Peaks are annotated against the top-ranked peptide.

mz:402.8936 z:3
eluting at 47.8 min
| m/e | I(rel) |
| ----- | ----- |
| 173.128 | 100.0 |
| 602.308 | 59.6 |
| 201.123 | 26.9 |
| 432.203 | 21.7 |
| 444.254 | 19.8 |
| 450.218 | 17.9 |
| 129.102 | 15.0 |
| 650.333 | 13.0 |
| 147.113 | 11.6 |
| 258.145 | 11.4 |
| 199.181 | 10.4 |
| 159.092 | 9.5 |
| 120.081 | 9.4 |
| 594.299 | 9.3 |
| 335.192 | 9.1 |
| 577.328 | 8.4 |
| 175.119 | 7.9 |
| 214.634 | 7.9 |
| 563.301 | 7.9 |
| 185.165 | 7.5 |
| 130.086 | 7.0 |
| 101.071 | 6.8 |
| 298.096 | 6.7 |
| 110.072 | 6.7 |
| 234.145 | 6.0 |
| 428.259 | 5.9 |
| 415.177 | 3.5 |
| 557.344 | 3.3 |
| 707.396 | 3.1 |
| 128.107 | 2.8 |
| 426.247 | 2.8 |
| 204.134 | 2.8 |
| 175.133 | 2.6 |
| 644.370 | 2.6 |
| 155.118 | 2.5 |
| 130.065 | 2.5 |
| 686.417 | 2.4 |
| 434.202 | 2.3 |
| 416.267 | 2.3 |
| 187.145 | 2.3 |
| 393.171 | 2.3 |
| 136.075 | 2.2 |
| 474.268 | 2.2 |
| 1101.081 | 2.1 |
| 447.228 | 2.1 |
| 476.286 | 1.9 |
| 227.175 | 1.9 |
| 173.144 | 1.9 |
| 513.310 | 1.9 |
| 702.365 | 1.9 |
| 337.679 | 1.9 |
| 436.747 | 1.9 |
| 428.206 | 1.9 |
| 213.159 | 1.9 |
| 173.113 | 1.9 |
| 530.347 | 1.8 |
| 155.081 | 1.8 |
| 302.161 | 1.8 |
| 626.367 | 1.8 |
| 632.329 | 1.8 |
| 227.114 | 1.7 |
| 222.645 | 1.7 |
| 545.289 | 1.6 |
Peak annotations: y1 +K = 147.11; y2 +S = 234.15; y3 +T = 335.19; y4 +D = 450.22; y5 +I = 563.30; y6 +S = 650.33; b4 = 444.25; b5 +I = 557.34; b6 +S = 644.37; b8^2 +ID = 436.75; y1-18 = 129.10; y1-17 = 130.09; y3-18^2 = 159.09; y4-18 = 432.20; y5-18 = 545.29; y6-18 = 632.33; b2-17 = 227.11; b4-18 = 426.25; b6-18 = 626.37
Rank 1: SRVTISIDTSK (99%)
Mods: none; Molecular formula: C50H91N15O19; Monoisotopic mass: 1205.6616 Da; Precursor error: -2.1 ppm; Intensity explained: 31%; Backbone bonds with an ion: 7 of 10; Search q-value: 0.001; Protein: Anti-quaternary epitope monoclonal antibody heavy chain (F1D885); Organism: Macaca mulatta

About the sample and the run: Organism(s): Macaca mulatta. Sample conditions: material: cerebrospinal fluid. Protease: trypsin. Acquired on Q Exactive with HCD.